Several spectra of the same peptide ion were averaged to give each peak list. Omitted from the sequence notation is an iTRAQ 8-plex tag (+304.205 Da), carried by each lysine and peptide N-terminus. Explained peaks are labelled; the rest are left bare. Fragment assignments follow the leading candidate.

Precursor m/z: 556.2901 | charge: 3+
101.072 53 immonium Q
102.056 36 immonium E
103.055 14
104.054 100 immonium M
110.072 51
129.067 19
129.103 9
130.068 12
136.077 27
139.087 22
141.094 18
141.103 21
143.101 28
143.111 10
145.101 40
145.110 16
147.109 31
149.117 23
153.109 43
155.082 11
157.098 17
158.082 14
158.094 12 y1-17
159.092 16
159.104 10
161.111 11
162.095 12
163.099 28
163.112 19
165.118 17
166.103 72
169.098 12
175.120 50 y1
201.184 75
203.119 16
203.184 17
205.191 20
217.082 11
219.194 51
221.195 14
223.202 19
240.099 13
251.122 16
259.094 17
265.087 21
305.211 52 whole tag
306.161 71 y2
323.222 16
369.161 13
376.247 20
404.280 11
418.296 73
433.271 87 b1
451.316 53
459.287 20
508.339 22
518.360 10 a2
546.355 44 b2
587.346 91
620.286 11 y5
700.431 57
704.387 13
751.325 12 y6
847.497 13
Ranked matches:
#1 QLLEQMQADMR, confident, 99%
Formula: C62[13C]7H119N20[15N]O22S2
Explained intensity: 29%
Protein: Cell division protein FtsN (ftsN, P29131)

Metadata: The sample was prepared from Escherichia coli. Fragmentation was done with HCD.